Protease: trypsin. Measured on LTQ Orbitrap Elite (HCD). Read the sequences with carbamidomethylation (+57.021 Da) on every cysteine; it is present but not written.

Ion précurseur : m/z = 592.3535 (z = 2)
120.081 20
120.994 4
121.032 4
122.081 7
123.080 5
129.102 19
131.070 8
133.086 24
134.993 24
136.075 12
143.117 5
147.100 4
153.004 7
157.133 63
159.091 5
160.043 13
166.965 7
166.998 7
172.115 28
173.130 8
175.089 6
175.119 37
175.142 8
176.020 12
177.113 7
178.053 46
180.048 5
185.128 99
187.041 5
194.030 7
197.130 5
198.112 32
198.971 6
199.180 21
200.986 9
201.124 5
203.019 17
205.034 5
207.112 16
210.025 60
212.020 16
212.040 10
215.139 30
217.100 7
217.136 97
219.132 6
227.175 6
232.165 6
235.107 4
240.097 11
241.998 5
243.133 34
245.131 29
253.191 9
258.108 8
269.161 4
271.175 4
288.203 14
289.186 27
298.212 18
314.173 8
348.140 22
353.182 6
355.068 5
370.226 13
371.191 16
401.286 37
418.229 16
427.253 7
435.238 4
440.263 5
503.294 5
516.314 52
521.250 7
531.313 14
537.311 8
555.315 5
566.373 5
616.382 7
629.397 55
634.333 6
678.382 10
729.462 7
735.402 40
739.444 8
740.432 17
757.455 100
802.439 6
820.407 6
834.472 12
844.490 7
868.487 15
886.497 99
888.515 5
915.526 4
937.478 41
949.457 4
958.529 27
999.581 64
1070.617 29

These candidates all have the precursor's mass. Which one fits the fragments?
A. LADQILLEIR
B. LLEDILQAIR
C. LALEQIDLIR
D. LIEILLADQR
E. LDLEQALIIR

C, LALEQIDLIR. b and y ions matched: 5 for A, 4 for B, 13 for C, 3 for D and 4 for E.

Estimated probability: 0.99
Fragment assignments:
157.133  a2
175.119  y1
185.128  b2
199.180  LI-CO internal
215.139  LE-CO internal
227.175  LI internal
240.097  EQ-H2O internal
243.133  LE internal
258.108  EQ internal
271.175  y2-NH3
288.203  y2
298.212  b3
353.182  LEQ-H2O internal
370.226  y6-H2O++
371.191  LEQ internal
401.286  y3
427.253  b4
435.238  y7-NH3++
516.314  y4
555.315  b5
629.397  y5
739.444  y6-H2O
740.432  y6-NH3
757.455  y6
868.487  y7-H2O
886.497  y7
999.581  y8
1070.617  y9